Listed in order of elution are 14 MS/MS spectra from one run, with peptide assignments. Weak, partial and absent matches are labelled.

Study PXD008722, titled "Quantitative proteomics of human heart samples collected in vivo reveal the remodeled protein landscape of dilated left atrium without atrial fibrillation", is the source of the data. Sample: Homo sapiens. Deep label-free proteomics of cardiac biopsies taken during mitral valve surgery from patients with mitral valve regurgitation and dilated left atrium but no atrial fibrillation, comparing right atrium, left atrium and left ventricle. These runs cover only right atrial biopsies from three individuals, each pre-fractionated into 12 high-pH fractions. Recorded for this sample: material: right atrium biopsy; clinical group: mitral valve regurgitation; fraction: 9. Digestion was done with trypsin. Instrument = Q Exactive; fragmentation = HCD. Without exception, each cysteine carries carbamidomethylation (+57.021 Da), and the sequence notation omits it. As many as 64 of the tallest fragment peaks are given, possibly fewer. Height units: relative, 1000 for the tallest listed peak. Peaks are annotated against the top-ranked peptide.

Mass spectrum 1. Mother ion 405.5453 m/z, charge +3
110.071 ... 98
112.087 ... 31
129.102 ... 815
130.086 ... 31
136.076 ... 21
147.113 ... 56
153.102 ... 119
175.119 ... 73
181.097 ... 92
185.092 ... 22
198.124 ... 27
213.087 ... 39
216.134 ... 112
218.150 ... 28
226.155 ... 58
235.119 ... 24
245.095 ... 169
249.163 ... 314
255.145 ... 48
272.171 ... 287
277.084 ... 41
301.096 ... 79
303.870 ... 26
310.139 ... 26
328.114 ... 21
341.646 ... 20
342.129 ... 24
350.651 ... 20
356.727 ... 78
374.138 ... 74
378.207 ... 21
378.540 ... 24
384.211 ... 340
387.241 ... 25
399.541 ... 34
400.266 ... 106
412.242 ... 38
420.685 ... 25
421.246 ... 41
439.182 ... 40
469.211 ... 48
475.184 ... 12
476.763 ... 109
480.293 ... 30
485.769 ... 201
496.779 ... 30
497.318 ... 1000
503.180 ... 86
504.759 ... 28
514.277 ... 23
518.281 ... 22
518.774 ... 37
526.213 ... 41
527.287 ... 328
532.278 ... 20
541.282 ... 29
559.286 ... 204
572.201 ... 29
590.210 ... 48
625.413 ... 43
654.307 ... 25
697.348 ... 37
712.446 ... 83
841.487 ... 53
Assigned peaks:
112.09: imm(R-NH3)
175.12: y1
181.10: b2-CH4SO
198.12: int(SK-H2O)
216.13: int(SK)
226.16: int(KP)
245.10: b2
249.16: y4^2
255.15: y2-NH3
272.17: y2
277.08: int(M[+15.9949]E)
310.14: b3-CH4SO
350.65: b6-H2O^2
356.73: y6^2
374.14: b3
384.21: parent-CH4SO^3
399.54: parent-H2O^3
400.27: y3
412.24: y7-H2O^2
421.25: y7^2
439.18: b4-CH4SO
475.18: a4
476.76: y8-H2O^2
480.29: y4-NH3
485.77: y8^2
497.32: y4
503.18: b4
526.21: b5-CH4SO
527.29: y9-CH4SO^2
559.29: y9^2
572.20: b5-H2O
590.21: b5
625.41: y5
654.31: b6-CH4SO
712.45: y6
841.49: y7
Match: PM[+15.9949]EESKPKPR 98%
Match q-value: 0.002
Residues the ladder does not order: none

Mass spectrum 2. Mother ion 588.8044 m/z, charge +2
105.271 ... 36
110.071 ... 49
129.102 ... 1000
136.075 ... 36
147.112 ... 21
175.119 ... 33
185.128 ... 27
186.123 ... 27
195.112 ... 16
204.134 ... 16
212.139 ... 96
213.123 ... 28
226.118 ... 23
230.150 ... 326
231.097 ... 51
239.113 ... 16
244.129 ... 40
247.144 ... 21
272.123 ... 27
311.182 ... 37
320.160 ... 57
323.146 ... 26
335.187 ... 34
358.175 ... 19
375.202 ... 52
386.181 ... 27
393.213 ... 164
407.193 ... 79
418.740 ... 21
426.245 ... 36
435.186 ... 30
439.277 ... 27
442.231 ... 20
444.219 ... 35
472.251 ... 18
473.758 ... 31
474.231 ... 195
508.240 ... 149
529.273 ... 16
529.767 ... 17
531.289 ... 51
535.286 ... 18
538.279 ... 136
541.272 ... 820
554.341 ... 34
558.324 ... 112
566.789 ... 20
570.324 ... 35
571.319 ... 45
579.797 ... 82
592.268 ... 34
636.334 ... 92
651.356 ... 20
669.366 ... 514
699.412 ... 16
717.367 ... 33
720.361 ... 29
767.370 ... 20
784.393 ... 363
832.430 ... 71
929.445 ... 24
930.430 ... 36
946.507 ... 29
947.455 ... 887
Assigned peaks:
136.08: imm(Y)
212.14: b2-H2O
213.12: b2-NH3
230.15: b2
231.10: y2
244.13: int(DK)
311.18: int(PGR)
335.19: y6^2
375.20: b3-H2O
393.21: b3
407.19: int(KYD)
439.28: int(KPGR)
444.22: y4
473.76: b8^2
474.23: y8^2
508.24: b4
529.27: y9-H2O^2
529.77: y9-NH3^2
535.29: int(KYDK)
538.28: y9^2
541.27: y5
579.80: parent-H2O^2
636.33: b5
651.36: y6-H2O
669.37: y6
767.37: y7-NH3
784.39: y7
929.45: y8-H2O
930.43: y8-NH3
946.51: b8
947.46: y8
Match: TKYDKPGRPD 99%
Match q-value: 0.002
Residues the ladder does not order: G7-R8, P9-D10

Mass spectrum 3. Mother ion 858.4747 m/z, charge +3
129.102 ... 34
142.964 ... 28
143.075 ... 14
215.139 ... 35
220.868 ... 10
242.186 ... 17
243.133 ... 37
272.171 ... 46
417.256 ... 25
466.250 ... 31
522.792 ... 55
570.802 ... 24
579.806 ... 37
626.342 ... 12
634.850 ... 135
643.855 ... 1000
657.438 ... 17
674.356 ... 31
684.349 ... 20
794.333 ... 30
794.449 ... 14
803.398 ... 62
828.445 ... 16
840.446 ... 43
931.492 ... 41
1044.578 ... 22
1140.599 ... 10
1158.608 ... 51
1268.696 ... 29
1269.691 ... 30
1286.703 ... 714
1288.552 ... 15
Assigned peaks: none made
Match: none found

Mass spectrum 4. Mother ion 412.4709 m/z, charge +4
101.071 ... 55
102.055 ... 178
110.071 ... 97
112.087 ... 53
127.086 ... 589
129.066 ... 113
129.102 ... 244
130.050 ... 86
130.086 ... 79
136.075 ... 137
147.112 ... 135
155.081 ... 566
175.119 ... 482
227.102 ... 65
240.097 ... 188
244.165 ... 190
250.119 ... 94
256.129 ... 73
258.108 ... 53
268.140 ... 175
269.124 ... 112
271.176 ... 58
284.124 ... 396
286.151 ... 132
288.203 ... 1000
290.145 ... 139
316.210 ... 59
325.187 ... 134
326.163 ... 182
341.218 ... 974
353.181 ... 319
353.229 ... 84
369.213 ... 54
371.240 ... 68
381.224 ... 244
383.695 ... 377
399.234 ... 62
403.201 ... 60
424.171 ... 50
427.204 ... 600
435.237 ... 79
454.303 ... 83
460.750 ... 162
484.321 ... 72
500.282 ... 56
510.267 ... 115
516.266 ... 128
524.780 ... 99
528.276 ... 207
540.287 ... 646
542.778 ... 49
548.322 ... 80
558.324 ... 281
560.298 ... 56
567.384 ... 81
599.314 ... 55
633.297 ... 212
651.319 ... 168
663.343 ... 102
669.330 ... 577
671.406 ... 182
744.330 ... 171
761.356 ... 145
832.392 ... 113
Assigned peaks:
101.07: imm(Q)
102.06: a1
112.09: imm(R-NH3)
175.12: y1
256.13: b4-NH3^2
268.14: b2-H2O
269.12: b2-NH3
271.18: y2-NH3
286.15: b2
288.20: y2
371.24: a3
381.22: b3-H2O
399.23: b3
460.75: y7^2
500.28: a4
510.27: b4-H2O
516.27: y8-NH3^2
524.78: y8^2
528.28: b4
540.29: b9-H2O^2
560.30: y9^2
599.31: b5
663.34: y5
Match: ERLEAQTRP[+15.9949]FDIR 70%

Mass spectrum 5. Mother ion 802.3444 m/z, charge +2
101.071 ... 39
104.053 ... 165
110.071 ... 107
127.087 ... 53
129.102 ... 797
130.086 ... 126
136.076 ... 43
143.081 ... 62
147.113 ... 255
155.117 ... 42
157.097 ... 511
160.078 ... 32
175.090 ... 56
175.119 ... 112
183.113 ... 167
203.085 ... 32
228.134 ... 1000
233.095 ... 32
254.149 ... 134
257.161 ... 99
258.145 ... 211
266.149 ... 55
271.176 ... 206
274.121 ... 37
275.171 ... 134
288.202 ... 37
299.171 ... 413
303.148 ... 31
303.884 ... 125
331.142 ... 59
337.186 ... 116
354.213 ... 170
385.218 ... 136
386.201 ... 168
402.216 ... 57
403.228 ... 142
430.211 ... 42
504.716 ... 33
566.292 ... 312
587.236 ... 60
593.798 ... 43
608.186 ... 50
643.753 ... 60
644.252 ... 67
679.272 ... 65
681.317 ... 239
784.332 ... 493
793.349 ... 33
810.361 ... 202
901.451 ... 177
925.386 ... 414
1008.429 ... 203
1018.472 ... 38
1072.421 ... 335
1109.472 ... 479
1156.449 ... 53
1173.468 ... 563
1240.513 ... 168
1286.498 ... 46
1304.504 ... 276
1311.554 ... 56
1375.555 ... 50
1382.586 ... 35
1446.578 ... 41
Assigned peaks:
101.07: imm(Q)
104.05: imm(M)
129.10: a2
130.09: y1-NH3
136.08: imm(Y)
143.08: int(AA)
147.11: y1
157.10: b2
175.09: int(AM-CO)
203.09: int(AM)
228.13: b3
233.10: int(MT)
257.16: y2-H2O
258.15: y2-NH3
271.18: a4
274.12: int(AAM)
275.17: y2
299.17: b4
385.22: y3-H2O
386.20: y3-NH3
402.22: a5
403.23: y3
430.21: b5
566.29: y4
587.24: y9^2
643.75: y10-H2O^2
644.25: y10-NH3^2
679.27: y11-H2O^2
681.32: y5
810.36: y6
925.39: y7
1008.43: y8-CH4SO
1072.42: y8
1109.47: y9-CH4SO
1156.45: y9-NH3
1173.47: y9
1240.51: y10-CH4SO
1286.50: y10-H2O
1304.50: y10
1311.55: y11-CH4SO
1375.56: y11
1382.59: y12-CH4SO
1446.58: y12
Match: GVAAMTM[+15.9949]DEDYQQK with an M+1 precursor 99%
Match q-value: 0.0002
Residues the ladder does not order: G1-V2

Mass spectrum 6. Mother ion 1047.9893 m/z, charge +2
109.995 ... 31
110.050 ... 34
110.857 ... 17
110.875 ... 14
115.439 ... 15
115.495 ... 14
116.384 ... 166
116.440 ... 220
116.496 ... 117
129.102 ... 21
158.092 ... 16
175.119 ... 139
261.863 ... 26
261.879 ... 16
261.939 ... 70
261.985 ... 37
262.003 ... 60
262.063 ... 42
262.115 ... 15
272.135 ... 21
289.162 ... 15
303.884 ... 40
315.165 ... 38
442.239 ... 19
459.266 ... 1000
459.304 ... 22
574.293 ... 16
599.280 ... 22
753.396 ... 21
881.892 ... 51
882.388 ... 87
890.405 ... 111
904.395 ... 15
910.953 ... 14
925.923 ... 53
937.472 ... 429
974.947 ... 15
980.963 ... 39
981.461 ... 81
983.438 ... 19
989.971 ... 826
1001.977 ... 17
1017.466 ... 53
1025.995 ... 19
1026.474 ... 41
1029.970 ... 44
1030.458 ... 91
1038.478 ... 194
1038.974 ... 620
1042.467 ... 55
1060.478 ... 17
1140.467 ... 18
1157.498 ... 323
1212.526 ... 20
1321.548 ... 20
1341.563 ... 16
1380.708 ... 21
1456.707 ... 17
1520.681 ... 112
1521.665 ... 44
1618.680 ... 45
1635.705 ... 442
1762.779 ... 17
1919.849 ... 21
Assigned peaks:
158.09: y1-NH3
175.12: y1
272.14: y2-NH3
289.16: y2
315.17: b3
442.24: y4-NH3
459.27: y4
574.29: y5
753.40: b7
881.89: y15-NH3^2
882.39: y15-NH3^2 iso1
890.41: y15^2
925.92: y16^2
937.47: y8
980.96: y17-H2O^2
981.46: y17-NH3^2
989.97: y17^2
1038.48: parent-H2O^2
1038.97: parent-NH3^2
1042.47: b9
1140.47: b10-NH3
1157.50: b10
1212.53: y10
1341.56: y11
1520.68: b13
1618.68: b14-NH3
1635.71: b14
1762.78: y15-NH3
1919.85: b17
Match: DKAPGQRECDYSIDGINR with an M+1 precursor 99%
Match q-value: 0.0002
Residues the ladder does not order: P4-R7, Y11-I13, G15-I16

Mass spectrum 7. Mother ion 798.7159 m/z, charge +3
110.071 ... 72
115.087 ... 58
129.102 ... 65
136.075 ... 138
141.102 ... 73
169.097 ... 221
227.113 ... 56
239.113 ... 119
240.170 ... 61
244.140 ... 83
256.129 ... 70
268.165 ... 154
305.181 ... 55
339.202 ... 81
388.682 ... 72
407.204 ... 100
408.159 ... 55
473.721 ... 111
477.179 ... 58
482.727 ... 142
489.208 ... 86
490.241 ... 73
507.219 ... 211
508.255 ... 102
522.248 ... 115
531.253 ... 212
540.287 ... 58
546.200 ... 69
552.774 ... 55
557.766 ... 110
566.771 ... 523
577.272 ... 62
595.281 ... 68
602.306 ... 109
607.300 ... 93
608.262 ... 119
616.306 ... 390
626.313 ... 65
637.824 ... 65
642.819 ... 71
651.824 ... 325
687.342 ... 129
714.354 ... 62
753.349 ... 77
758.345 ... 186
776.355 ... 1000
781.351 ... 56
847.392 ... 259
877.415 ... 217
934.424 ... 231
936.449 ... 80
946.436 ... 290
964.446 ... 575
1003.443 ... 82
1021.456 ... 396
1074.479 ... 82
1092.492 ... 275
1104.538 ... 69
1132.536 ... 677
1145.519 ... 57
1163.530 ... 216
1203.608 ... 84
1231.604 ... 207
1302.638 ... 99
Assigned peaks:
110.07: imm(H)
136.08: imm(Y)
141.10: int(PA-CO)
169.10: int(PA)
227.11: b2-NH3
239.11: int(TH)
244.14: b2
256.13: int(SPA)
268.17: int(PAV)
339.20: int(PAVA)
388.68: y7^2
407.20: int(PATH)
473.72: b9-H2O^2
482.73: b9^2
489.21: y4-H2O
507.22: y4
522.25: b10-H2O^2
531.25: b10^2
540.29: b5
557.77: b11-H2O^2
566.77: b11^2
595.28: int(PATHTS)
607.30: b12-H2O^2
608.26: y5
616.31: b12^2
642.82: b13-H2O^2
651.82: b13^2
687.34: b14^2
714.35: b7
758.35: y7-H2O
776.36: y7
847.39: y8
877.42: b8
934.42: y9
936.45: a9
946.44: b9-H2O
964.45: b9
1003.44: y10-H2O
1021.46: y10
1074.48: y11-H2O
1092.49: y11
1104.54: a11
1132.54: b11
1145.52: y12-H2O
1163.53: y12
1203.61: a12
1231.60: b12
1302.64: b13
Match: SRPQASSYSPAVAASSAPATHTSY 99%
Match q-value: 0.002
Residues the ladder does not order: S1-R2, P3-A5, P18-A19, H21-Y24

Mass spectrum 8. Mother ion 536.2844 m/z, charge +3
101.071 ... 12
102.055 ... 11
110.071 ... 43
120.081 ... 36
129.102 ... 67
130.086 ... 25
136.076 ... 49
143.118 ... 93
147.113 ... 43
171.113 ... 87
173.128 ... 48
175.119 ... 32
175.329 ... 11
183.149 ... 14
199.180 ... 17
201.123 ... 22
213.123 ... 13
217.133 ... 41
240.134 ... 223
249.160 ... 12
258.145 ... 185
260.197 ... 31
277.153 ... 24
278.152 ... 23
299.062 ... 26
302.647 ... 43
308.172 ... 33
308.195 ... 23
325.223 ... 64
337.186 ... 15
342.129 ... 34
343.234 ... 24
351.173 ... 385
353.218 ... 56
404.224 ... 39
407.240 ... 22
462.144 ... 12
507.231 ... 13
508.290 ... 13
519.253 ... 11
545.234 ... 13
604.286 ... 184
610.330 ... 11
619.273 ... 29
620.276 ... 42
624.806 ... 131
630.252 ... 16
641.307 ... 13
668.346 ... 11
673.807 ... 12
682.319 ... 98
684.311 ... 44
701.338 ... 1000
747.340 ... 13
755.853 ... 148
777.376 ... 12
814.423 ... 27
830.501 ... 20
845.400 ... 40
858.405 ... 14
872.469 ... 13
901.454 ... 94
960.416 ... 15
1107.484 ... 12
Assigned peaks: none made
Match: no reliable match

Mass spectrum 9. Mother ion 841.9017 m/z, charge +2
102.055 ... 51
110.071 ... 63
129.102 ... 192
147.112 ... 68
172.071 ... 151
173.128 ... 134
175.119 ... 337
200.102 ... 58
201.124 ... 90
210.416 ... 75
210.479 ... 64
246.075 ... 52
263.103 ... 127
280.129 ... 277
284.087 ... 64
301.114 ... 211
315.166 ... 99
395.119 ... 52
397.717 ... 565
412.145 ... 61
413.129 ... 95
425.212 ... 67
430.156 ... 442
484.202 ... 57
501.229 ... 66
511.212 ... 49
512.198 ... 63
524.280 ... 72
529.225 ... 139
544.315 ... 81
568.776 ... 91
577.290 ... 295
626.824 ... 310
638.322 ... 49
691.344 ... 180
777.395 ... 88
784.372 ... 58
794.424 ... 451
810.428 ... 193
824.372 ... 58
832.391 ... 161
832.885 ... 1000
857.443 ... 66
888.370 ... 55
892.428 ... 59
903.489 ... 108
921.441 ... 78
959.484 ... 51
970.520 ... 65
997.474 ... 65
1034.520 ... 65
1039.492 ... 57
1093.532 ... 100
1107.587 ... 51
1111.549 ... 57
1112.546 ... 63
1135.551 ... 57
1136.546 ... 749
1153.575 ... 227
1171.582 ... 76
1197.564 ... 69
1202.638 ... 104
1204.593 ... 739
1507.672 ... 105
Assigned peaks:
102.06: imm(E)
172.07: b2
175.12: y1
263.10: int(FD)
284.09: b3-NH3
301.11: b3
412.15: b4-H2O
413.13: b4-NH3
425.21: y3
430.16: b4
501.23: a5
511.21: b5-H2O
512.20: b5-NH3
524.28: y4
529.23: b5
568.78: y9-NH3^2
577.29: y9^2
626.82: y10^2
691.34: y11^2
777.40: y6-NH3
784.37: y13^2
794.42: y6
832.39: parent-H2O^2
832.89: parent-NH3^2
888.37: b8
892.43: y7-NH3
1039.49: y8-NH3
1136.55: y9-NH3
1153.58: y9
1507.67: b13
Match: NGEEVPFDNRVSYR with an M+1 precursor 99%
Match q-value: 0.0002
Residues the ladder does not order: P6-D8, N9-R10, S12-Y13

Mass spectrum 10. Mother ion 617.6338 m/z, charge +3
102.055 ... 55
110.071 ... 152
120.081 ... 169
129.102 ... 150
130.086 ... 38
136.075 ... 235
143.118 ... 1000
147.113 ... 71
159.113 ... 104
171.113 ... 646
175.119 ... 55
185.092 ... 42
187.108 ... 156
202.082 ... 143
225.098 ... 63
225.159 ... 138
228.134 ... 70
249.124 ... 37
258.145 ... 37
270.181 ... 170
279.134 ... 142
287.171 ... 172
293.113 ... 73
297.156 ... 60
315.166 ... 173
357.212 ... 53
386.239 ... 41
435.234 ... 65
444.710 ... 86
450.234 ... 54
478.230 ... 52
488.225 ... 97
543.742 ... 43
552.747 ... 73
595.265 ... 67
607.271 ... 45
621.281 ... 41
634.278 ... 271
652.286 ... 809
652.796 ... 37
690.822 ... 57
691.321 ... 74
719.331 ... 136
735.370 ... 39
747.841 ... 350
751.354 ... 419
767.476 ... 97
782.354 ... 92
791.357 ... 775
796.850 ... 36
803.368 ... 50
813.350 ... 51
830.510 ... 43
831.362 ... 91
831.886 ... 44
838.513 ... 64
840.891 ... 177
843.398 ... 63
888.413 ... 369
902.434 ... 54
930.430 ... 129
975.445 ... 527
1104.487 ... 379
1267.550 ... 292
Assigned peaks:
102.06: imm(E)
110.07: imm(H)
129.10: y1-H2O
130.09: y1-NH3
147.11: y1
488.23: y7^2
543.74: y8-H2O^2
552.75: y8^2
782.35: y11^2
831.89: y12^2
975.45: y7
1104.49: y8
Match: KGVCIWECIDRM[+15.9949]HK with an M+3 precursor 45%

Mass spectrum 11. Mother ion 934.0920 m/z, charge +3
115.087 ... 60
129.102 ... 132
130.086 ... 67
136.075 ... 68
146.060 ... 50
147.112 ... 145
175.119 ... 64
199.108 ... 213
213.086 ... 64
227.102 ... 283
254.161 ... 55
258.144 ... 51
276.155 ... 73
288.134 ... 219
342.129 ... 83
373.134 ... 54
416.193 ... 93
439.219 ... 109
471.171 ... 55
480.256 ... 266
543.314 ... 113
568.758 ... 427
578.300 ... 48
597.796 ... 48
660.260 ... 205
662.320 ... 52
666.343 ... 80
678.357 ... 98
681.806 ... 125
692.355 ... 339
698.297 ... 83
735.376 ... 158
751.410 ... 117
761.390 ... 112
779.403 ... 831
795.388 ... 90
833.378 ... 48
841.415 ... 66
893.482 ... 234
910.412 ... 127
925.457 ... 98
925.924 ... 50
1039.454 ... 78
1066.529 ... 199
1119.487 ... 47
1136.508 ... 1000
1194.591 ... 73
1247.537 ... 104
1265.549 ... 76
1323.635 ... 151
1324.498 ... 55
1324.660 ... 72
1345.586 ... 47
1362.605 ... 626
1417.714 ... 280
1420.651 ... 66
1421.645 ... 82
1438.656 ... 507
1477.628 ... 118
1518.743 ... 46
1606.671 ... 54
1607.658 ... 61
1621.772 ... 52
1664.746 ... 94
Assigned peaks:
129.10: y1-H2O
130.09: y1-NH3
136.08: imm(Y)
147.11: y1
199.11: int(PT)
213.09: int(DP)
227.10: int(PE)
254.16: b2
258.14: y2-H2O
276.16: y2
288.13: int(PW[+3.9949])
342.13: int(EDP)
373.13: int(QED)
416.19: int(PW[+3.9949]Q)
439.22: y3
471.17: int(EDPE)
480.26: b4
568.76: y9^2
597.80: b10^2
660.26: int(PW[+3.9949]QED)
662.32: b11^2
666.34: y5
678.36: b6
681.81: y11^2
698.30: int(PEDENL)
751.41: a7
761.39: b7-H2O
779.40: b7
795.39: y6
910.41: y7
1039.45: y8
1066.53: b9
1119.49: y9-NH3
1136.51: y9
1194.59: b10
1247.54: y10-H2O
1265.55: y10
1323.64: b11
1345.59: y11-NH3
1362.61: y11
1420.65: b12-H2O
1421.65: b12-H2O iso1
1438.66: b12
1477.63: y12
1606.67: y13
1664.75: b14
Match: RPPEPTTPW[+3.9949]QEDPEPEDENLYEK 90%
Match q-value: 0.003
Residues the ladder does not order: R1-P2, P3-E4, P5-T6, P8-W9, N19-L20

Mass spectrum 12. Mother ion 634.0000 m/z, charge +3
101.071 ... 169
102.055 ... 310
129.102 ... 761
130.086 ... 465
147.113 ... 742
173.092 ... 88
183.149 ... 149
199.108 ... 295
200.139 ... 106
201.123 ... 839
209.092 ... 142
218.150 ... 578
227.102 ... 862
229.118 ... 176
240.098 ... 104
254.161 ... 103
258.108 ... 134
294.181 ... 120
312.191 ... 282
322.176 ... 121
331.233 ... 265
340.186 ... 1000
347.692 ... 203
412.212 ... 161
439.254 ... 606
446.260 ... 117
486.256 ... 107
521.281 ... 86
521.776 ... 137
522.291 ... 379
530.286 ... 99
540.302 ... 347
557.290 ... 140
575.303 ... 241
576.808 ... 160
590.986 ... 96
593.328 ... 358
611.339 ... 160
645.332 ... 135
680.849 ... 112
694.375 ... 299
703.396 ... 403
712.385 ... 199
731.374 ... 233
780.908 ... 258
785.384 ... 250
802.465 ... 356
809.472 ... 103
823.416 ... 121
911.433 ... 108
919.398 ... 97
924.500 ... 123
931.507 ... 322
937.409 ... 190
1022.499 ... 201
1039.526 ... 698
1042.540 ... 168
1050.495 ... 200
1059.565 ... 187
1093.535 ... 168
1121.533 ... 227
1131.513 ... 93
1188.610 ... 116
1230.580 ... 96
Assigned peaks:
102.06: a1
129.10: y1-H2O
130.09: y1-NH3
147.11: y1
347.69: b6-H2O^2
412.21: b7-H2O^2
446.26: y4
486.26: b4
521.28: y10-H2O^2
521.78: y10-NH3^2
530.29: y10^2
557.29: y5-H2O
575.30: y5
590.99: y16^3
694.38: b6-H2O
703.40: y6
712.39: b6
823.42: b7-H2O
1042.54: y10-NH3
1059.57: y10
1188.61: y11
Match: EDLKLP[+15.9949]EGELGKEIEGK 40%

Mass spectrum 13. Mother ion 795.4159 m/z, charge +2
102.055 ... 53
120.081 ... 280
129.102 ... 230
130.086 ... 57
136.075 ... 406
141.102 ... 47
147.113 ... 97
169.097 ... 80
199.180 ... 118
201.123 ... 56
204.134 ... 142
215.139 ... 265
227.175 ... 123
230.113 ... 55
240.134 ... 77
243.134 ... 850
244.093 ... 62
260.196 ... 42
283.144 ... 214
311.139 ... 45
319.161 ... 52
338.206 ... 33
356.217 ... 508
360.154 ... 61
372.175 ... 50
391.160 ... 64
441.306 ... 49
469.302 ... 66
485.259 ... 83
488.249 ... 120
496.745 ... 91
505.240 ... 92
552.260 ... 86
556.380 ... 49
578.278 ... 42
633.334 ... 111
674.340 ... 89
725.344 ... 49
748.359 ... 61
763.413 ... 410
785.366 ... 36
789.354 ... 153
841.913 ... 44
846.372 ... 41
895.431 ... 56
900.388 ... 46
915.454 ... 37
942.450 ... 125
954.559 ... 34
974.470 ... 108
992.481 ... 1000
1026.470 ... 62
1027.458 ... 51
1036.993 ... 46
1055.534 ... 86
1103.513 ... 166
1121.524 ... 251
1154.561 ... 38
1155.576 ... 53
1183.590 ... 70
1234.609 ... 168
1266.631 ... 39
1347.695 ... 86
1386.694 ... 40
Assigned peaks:
102.06: imm(E)
120.08: imm(F)
129.10: y1-H2O
130.09: y1-NH3
147.11: y1
199.18: int(LL-CO)
204.13: y2
215.14: a2
227.18: int(LL)
243.13: b2
319.16: y3
338.21: b3-H2O
356.22: b3
360.15: int(PFD)
441.31: a4
469.30: b4
485.26: int(Q[+0.9840]LLE)
488.25: int(PFDK)
496.75: y8^2
505.24: y4
552.26: y9-H2O^2
633.33: y5
748.36: y6
789.35: int(PFDKWD)
895.43: y7
974.47: y8-H2O
992.48: y8
1103.51: y9-H2O
1121.52: y9
1234.61: y10
1347.70: y11
1386.69: b11
Match: LQ[+0.9840]LLEPFDKWDGK 98%
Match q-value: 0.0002
Residues the ladder does not order: L1-Q2

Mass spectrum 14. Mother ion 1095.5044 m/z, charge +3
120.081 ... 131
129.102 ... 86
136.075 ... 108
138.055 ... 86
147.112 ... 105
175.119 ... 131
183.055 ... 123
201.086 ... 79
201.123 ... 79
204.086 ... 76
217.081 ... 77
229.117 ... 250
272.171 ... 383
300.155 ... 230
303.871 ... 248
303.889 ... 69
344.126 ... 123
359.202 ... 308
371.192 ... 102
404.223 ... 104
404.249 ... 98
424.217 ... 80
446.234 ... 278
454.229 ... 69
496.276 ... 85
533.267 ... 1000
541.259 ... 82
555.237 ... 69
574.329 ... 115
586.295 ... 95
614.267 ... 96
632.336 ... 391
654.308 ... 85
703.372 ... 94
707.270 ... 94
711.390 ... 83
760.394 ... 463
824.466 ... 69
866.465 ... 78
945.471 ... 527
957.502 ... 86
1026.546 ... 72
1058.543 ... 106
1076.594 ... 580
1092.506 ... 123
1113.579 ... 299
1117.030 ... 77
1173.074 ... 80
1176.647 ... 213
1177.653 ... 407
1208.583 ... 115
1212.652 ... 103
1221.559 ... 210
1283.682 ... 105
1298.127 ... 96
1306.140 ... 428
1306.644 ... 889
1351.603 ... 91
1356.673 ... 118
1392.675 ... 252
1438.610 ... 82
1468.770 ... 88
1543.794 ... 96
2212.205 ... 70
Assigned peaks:
120.08: imm(F)
175.12: y1
272.17: y2
359.20: y3
446.23: y4
533.27: y5
541.26: b6
632.34: y6
703.37: y7
760.39: y8
945.47: b10
1058.54: b11
1092.51: y11
1221.56: y12
Match: DAPSGIGSIFLSASELEDGSEEM[+15.9949]GQGAVSSSPR with an M+1 precursor 90%
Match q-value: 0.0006
Residues the ladder does not order: D1-I6, G7-F10, S12-E21, M23-Q25